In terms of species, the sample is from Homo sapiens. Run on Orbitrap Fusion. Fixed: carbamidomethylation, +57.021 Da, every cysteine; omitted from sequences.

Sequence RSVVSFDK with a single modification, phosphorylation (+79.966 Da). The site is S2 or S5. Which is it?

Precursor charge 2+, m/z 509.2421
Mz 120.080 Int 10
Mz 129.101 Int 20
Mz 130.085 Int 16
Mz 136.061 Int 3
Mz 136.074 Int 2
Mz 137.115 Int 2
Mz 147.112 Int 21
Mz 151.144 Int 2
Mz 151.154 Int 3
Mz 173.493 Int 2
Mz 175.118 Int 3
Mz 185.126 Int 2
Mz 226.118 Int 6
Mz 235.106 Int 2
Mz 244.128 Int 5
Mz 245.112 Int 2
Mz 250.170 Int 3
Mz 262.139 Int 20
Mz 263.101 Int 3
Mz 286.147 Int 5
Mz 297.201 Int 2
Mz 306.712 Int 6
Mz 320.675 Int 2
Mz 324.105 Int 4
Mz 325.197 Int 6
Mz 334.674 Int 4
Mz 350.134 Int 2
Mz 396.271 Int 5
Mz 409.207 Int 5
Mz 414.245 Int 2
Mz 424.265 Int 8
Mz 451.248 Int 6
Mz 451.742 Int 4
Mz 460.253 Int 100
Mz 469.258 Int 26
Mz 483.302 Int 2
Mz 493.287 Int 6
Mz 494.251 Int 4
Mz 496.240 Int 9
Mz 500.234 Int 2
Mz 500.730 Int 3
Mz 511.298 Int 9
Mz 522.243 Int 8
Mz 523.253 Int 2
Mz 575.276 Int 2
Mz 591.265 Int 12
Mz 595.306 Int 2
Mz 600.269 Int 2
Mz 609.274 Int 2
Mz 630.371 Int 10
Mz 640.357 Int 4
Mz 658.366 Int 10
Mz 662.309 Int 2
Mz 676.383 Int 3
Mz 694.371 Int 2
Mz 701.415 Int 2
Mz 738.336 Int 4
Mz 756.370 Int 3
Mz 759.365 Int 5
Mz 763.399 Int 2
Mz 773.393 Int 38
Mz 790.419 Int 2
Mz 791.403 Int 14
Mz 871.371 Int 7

Answer: S2 (RS(+79.97)VVSFDK). The signal assigned to b2 at 324.105, y4 at 496.240 and b4 at 522.243 is compatible with S2 and not with S5.

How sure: 0.99
Annotated peaks:
460.253,prec-H3PO4 2+
773.393,b7-H3PO4
147.112,y1
129.101,y1-H2O
262.139,y2
130.085,y1-NH3
591.265,b5-H2O
120.080,immonium F
658.366,b6-H3PO4
496.240,y4
511.298,b5-H3PO4
522.243,b4
424.265,b4-H3PO4
871.371,b7
325.197,b3-H3PO4
409.207,y3
244.128,y2-H2O
324.105,b2
494.251,a4
738.336,b6-H2O
500.730,prec-NH3 2+
263.101,int. FD
595.306,y5
350.134,int. SFD
763.399,y7-H3PO4
694.371,y6
609.274,b5
245.112,y2-NH3
235.106,int. SF
500.234,prec-H2O 2+
523.253,b4 M+1